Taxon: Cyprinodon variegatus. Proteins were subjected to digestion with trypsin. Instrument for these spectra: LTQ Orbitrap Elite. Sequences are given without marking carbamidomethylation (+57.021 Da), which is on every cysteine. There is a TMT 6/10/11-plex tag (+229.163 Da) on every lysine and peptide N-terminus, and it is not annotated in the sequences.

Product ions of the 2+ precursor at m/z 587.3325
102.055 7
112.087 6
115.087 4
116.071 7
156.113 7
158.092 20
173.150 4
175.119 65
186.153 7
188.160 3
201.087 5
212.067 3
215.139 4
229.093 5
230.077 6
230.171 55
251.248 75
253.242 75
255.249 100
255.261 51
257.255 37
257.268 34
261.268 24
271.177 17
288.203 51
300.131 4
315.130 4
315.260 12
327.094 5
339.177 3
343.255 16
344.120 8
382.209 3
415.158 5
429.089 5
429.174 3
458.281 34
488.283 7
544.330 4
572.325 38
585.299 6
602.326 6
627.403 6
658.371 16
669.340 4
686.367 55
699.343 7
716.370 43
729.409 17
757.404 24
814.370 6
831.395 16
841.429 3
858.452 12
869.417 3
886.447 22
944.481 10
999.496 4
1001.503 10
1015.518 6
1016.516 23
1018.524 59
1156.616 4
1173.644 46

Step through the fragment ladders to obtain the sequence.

Precursor m/z = 587.3325, charge = 2+, neutral mass = 1172.650 Da.

y series, reading in from the C-terminus, initial value water plus a proton (19.018):
y1 175.119: +156.101 = R
y2 288.203: +113.084 = L/I
y4 488.283: +200.080 = a gap that may be A + E (this step gives no order)
y5 602.326: +114.043 = N
y6 716.370: +114.044 = N
y7 831.395: +115.025 = D
Final y -> MH+: 342.26 = L/I with the terminal +229.16

For the b series, read from the N-terminus and start from a proton (1.007):
b1 343.255: +342.248 = L/I with the terminal +229.16
b2 458.281: +115.026 = D
b3 572.325: +114.044 = N
b4 686.367: +114.042 = N
b5 757.404: +71.037 = A
b6 886.447: +129.043 = E
From the last b ion up to MH+ less water: 269.20 = a gap that may be L/I + R (this step gives no order)

LDNNAELR, calculated mass 1172.635 Da, is the peptide that was matched. These steps cannot tell L from I.

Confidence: 90%
Assignments: 175.119 (y1) | 288.203 (y2) | 488.283 (y4) | 602.326 (y5) | 716.370 (y6) | 831.395 (y7) | 343.255 (b1) | 458.281 (b2) | 572.325 (b3) | 686.367 (b4) | 757.404 (b5) | 886.447 (b6) | 158.092 (y1-NH3) | 271.177 (y2-NH3) | 585.299 (y5-NH3) | 699.343 (y6-NH3) | 814.370 (y7-NH3) | 669.340 (b4-NH3) | 869.417 (b6-NH3) | 315.260 (a1) | 544.330 (a3) | 658.371 (a4) | 729.409 (a5) | 858.452 (a6) | 1173.644 (precursor) | 300.131 (internal NNA) | 315.130 (internal NAE) | 344.120 (internal DNN) | 415.158 (internal DNNA) | 429.174 (internal NNAE) | 102.055 (imm(E)) | 112.087 (imm(R-NH3)) | 230.171 (intact tag)